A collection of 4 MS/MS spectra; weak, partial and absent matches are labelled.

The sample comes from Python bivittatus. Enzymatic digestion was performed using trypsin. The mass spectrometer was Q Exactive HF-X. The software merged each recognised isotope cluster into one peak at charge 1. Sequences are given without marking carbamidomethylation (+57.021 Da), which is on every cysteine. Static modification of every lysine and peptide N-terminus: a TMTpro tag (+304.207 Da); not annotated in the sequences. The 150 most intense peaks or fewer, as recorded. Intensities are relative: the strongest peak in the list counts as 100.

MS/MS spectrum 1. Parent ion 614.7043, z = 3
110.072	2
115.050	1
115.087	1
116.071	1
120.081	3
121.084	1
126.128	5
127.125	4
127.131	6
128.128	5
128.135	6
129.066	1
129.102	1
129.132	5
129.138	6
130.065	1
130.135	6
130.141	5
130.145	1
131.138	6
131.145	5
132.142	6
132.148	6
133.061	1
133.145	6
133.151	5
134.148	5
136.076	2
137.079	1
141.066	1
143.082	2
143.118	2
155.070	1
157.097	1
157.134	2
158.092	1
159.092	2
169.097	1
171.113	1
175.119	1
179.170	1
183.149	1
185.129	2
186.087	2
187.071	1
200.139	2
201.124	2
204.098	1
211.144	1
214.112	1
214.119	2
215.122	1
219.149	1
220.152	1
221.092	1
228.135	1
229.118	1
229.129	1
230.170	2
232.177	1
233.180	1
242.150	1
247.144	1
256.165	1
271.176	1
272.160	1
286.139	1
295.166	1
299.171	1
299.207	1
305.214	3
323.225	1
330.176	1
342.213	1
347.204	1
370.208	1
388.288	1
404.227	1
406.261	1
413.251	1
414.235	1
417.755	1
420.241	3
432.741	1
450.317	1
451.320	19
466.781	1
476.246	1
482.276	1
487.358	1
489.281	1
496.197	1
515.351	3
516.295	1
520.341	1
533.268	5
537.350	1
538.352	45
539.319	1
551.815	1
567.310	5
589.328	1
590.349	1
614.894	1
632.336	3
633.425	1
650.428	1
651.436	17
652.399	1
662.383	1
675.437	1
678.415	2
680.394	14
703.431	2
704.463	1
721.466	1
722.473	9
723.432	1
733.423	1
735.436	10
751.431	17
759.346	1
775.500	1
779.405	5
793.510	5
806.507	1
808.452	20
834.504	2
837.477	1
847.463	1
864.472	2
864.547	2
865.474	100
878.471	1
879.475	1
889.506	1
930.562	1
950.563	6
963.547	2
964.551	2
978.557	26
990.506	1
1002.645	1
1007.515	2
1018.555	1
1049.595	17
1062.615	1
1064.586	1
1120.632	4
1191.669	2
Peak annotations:
y1+	451.320
y2+	538.352
y3+	651.436
y4+	722.473
y5+	793.510
y6+	864.547
b1+	420.241
b2+	567.310
b3+	680.394
b4+	751.431
b5+	808.452
b6+	865.474
b7+	978.557
b8+	1049.595
b9+	1120.632
b10+	1191.669
y2-H2O+	520.341
y3-H2O+	633.425
y4-H2O+	704.463
y5-H2O+	775.500
b3-H2O+	662.383
b4-H2O+	733.423
b6-H2O+	847.463
a2+	539.319
a3+	652.399
a4+	723.432
a6+	837.477
a7+	950.563
int(GG)	115.050
int(AA-CO)	115.087
int(AG)	129.066
int(AA)	143.082
int(GI-CO)	143.118
int(LA-CO)	157.134
int(GI)	171.113
int(LA)	185.129
int(AGG)	186.087
int(IS)	201.124
int(AAA)	214.119
int(GGI)	228.135
int(LAG)	242.150
int(IAA)	256.165
int(AIS)	272.160
int(LAGG)	299.171
immonium F	120.081
intact tag	305.214
reporter ion	126.128
reporter ion	127.125
reporter ion	127.131
reporter ion	128.128
reporter ion	128.135
reporter ion	129.132
reporter ion	129.138
reporter ion	130.135
reporter ion	130.141
reporter ion	130.145
reporter ion	131.138
reporter ion	131.145
reporter ion	132.142
reporter ion	132.148
reporter ion	133.145
reporter ion	133.151
reporter ion	134.148
immonium F 13C	121.084
int(AAA) 13C	215.122
Candidate sequences:
- DFLAGGIAAAISK, 0.99
Molecular formula: C72[13C]14H142N16[15N]4O23; From protein: ADP/ATP translocase (SLC25A4, A0A9F2KVX0); Neutral mass: 1841.091 Da

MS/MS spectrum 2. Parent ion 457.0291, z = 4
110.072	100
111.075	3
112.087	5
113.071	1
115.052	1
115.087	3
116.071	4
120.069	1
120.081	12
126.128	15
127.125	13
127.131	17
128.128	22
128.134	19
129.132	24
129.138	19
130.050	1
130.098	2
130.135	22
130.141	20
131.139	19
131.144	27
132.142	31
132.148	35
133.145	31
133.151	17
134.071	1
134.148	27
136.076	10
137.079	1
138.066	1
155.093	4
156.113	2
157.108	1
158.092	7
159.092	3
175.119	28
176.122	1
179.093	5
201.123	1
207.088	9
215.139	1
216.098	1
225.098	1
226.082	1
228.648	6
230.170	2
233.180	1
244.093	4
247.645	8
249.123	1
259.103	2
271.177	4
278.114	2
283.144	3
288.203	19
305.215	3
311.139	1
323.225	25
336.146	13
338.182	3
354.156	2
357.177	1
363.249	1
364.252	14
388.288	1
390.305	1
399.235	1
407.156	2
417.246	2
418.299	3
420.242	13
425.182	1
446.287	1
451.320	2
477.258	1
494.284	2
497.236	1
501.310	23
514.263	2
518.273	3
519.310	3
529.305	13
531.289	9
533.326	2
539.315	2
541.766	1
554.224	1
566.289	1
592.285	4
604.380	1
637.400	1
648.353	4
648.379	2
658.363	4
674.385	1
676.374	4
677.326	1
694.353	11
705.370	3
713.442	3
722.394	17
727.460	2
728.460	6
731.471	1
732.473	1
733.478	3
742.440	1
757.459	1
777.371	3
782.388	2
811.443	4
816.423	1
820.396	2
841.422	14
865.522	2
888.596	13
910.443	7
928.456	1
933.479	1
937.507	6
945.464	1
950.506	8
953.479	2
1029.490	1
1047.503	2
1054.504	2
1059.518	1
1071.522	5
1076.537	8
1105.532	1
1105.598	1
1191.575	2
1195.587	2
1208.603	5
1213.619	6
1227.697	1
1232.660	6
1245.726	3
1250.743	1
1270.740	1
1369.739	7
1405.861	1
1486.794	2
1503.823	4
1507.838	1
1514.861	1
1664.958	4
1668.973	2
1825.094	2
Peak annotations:
y1+	175.119
y5+	888.596
y9+	1405.861
b1+	420.242
b2+	519.310
b5+	937.507
b7+	1105.598
y1-H2O+	157.108
y1-NH3+	158.092
precursor+	1825.094
immonium R-NH3	112.087
immonium F	120.081
intact tag	305.215
reporter ion	126.128
reporter ion	127.125
reporter ion	127.131
reporter ion	128.128
reporter ion	128.134
reporter ion	129.132
reporter ion	129.138
reporter ion	130.135
reporter ion	130.141
reporter ion	131.139
reporter ion	131.144
reporter ion	132.142
reporter ion	132.148
reporter ion	133.145
reporter ion	133.151
reporter ion	134.148
y1+ 13C	176.122
Candidate sequences:
- DVFRDPALKR, 0.65
- none of these, 0.35
Neutral mass: 1824.087 Da

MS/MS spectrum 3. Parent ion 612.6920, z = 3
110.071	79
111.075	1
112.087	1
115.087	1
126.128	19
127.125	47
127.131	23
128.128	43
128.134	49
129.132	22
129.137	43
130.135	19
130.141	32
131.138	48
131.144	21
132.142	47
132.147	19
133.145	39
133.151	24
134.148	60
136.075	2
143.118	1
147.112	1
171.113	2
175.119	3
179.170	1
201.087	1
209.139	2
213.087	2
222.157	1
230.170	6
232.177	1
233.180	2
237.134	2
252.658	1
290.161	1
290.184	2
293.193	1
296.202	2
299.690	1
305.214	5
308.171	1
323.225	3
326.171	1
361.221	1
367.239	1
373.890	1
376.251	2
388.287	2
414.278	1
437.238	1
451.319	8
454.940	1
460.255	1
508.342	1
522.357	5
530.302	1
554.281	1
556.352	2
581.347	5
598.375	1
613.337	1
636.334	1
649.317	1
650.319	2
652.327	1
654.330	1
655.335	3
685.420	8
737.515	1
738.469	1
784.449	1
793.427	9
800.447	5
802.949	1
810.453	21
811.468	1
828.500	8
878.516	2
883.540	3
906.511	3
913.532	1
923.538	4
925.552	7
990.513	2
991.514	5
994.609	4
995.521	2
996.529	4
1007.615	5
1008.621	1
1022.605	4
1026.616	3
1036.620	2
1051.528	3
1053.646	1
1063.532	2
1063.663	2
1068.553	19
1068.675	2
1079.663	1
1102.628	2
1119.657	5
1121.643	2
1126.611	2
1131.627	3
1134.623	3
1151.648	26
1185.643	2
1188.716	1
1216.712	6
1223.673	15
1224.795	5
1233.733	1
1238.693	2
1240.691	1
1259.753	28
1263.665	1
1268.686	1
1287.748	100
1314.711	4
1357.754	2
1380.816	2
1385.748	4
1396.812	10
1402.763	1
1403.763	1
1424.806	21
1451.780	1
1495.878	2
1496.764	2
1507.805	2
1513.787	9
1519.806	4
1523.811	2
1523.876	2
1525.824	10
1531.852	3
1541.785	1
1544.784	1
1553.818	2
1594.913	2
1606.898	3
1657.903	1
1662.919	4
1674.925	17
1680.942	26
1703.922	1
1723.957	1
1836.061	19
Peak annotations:
y1+	451.319
y2+	522.357
y3+	685.420
y4+	800.447
y5+	913.532
y6+	1026.616
y8+	1238.693
b2+	598.375
b2++	299.690
b4+	810.453
b5+	923.538
b6+	1036.620
b7+	1151.648
b8+	1314.711
b9+	1385.748
b2-NH3+	581.347
b4-NH3+	793.427
b5-NH3+	906.511
b7-NH3+	1134.623
a1+	414.278
a6+	1008.621
a9+	1357.754
precursor+	1836.061
int(PDL)	326.171
int(PDLID)	554.281
immonium H	110.071
immonium R-NH3	112.087
immonium Y	136.075
intact tag	305.214
reporter ion	126.128
reporter ion	127.125
reporter ion	127.131
reporter ion	128.128
reporter ion	128.134
reporter ion	129.132
reporter ion	129.137
reporter ion	130.135
reporter ion	130.141
reporter ion	131.138
reporter ion	131.144
reporter ion	132.142
reporter ion	132.147
reporter ion	133.145
reporter ion	133.151
reporter ion	134.148
immonium H 13C	111.075
Candidate sequences:
- HRPDLIDYAK, 0.99
Molecular formula: C71[13C]14H136N18[15N]4O22; From protein: Alpha-actinin-3 (LOC103058086, A0A9F2WJ77); Neutral mass: 1835.054 Da

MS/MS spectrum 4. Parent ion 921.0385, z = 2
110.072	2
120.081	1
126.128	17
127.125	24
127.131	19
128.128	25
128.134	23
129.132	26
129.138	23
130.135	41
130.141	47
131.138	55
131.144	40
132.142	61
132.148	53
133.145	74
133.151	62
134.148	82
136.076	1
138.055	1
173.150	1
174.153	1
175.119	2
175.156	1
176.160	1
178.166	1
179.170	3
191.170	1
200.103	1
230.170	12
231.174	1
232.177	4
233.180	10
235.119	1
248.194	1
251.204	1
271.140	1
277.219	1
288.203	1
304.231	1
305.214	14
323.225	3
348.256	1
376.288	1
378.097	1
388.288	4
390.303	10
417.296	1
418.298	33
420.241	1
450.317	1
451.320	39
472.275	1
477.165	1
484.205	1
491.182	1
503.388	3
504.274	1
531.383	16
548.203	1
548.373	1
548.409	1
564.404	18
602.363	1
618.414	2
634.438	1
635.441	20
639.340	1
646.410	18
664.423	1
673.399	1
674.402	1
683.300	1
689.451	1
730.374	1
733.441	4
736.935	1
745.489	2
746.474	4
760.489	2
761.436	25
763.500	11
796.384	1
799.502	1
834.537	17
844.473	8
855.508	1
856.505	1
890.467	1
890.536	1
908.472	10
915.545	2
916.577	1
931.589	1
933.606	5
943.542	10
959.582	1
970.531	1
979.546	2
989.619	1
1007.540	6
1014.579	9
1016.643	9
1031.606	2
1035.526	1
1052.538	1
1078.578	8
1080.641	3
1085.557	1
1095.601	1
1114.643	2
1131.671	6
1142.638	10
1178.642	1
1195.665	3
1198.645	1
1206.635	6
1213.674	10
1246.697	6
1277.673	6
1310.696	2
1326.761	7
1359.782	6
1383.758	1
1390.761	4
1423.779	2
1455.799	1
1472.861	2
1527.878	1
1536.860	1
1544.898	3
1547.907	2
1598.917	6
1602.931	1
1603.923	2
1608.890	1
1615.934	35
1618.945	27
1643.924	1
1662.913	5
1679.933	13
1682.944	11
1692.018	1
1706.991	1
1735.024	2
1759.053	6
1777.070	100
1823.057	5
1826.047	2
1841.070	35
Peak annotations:
y1+	451.320
y2+	564.404
y3+	635.441
y4+	763.500
y5+	834.537
y6+	933.606
y7+	1080.641
y8+	1195.665
y9+	1310.696
y10+	1423.779
b1+	418.298
b2+	531.383
b3+	646.410
b4+	761.436
b5+	908.472
b6+	1007.540
b7+	1078.578
b8+	1206.635
b9+	1277.673
b10+	1390.761
y4-H2O+	745.489
y4-NH3+	746.474
y6-NH3+	916.577
y7-CH4SO+	1016.643
y8-CH4SO+	1131.671
y8-NH3+	1178.642
y9-CH4SO+	1246.697
y10-CH4SO+	1359.782
b5-CH4SO+	844.473
b5-H2O+	890.467
b6-CH4SO+	943.542
b7-CH4SO+	1014.579
b8-CH4SO+	1142.638
b9-CH4SO+	1213.674
b10-CH4SO+	1326.761
a1+	390.303
a2+	503.388
a3+	618.414
a4+	733.441
a6+	979.546
precursor+	1841.070
int(AQA)	271.140
int(DDM(ox))	378.097
int(DDM(ox)V)	477.165
int(IDDM(ox))	491.182
intact tag	305.214
reporter ion	126.128
reporter ion	127.125
reporter ion	127.131
reporter ion	128.128
reporter ion	128.134
reporter ion	129.132
reporter ion	129.138
reporter ion	130.135
reporter ion	130.141
reporter ion	131.138
reporter ion	131.144
reporter ion	132.142
reporter ion	132.148
reporter ion	133.145
reporter ion	133.151
reporter ion	134.148
Candidate sequences:
- LIDDM(ox)VAQALK, 0.99
Molecular formula: C69[13C]14H143N15[15N]4O24S; From protein: Isocitrate dehydrogenase [NADP] (IDH1, A0A9F2QTM8); Neutral mass: 1840.062 Da